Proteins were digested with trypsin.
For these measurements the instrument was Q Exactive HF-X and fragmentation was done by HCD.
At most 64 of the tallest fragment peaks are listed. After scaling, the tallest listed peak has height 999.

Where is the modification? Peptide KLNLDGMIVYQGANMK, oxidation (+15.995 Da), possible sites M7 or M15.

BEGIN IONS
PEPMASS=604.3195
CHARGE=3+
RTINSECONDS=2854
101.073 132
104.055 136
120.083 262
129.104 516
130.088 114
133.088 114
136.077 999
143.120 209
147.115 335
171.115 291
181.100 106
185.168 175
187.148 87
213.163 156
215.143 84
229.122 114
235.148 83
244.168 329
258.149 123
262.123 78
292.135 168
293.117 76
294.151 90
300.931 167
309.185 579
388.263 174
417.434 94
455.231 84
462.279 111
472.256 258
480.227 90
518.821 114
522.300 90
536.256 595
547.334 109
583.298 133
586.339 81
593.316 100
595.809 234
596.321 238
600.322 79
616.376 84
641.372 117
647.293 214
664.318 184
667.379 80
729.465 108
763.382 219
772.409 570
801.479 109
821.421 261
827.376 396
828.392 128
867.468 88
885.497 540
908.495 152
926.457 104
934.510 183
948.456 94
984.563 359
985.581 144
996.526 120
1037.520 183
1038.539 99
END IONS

The modified residue is M15: KLNLDGMIVYQGANM[Oxidation]K. Putting the modification on M15 matches y_5 at 536.256, b_7 at 772.409 and b_8 at 885.497; putting it on M7 does not.

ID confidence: firm
Fragment ions: 101.073 [immonium Q]; 104.055 [immonium M]; 129.104 [y_1-H2O]; 130.088 [y_1-NH3]; 136.077 [immonium Y]; 147.115 [y_1]; 294.151 [y_2]; 472.256 [y_5-CH4SO]; 536.256 [y_5]; 641.372 [b_6]; 647.293 [y_6-NH3]; 664.318 [y_6]; 763.382 [y_7-CH4SO]; 772.409 [b_7]; 827.376 [y_7]; 885.497 [b_8]; 926.457 [y_8]; 984.563 [b_9]